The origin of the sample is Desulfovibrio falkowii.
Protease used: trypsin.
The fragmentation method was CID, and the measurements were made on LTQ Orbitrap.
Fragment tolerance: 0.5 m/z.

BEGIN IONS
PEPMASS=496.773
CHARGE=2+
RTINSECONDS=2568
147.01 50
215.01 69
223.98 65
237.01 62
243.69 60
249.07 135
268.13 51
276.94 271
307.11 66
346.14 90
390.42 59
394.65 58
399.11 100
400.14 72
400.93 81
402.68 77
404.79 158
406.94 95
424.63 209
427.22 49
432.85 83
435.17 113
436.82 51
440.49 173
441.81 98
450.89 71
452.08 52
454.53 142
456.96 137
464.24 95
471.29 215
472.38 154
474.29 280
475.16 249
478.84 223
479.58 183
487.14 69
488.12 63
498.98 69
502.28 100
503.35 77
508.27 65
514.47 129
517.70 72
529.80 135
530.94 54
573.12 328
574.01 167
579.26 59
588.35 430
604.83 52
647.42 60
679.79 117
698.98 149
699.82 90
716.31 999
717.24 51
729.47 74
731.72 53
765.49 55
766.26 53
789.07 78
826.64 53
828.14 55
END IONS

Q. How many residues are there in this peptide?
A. Residue count: 9.

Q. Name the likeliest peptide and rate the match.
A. LYQLEAAGK
Estimated confidence: 0.99

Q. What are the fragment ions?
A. y1 = 147.01, a2 = 249.07, b2 = 276.94, y4 = 346.14, y8++ = 440.49, y6 = 588.35, b5 = 647.42, y7 = 716.31, y7 isotope = 717.24